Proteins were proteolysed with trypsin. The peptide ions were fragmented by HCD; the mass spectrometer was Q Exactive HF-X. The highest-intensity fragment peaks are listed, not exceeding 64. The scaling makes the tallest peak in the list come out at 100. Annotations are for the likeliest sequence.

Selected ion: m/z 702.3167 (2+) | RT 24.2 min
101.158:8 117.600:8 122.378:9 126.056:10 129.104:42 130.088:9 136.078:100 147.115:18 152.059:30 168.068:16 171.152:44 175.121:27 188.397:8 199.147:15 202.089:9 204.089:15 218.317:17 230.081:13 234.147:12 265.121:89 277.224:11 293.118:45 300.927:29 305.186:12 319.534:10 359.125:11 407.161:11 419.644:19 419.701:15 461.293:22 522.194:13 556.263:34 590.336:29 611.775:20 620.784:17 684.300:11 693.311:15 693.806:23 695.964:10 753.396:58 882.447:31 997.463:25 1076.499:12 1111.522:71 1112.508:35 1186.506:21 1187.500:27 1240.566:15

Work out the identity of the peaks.
mz,ion
175.121,y1 +R
461.293,y4 +SAK
590.336,y5 +E
753.396,y6 +Y
882.447,y7 +E
997.463,y8 +D
1111.522,y9 +N
556.263,y9++
1240.566,y10 +E
620.784,y10++
293.118,b2 +YE
407.161,b3 +N
522.194,b4 +D
611.775,y10-H2O++
265.121,a2
693.311,p-H2O++
693.806,p-NH3++
230.081,ND internal
359.125,END internal
136.078,immonium Y

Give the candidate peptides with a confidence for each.
YENDEYESAKR - 99%

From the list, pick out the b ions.
b2, b3 and b4.

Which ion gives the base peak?
The signal at m/z 136.078 corresponds to immonium Y, namely the immonium ion of tyrosine.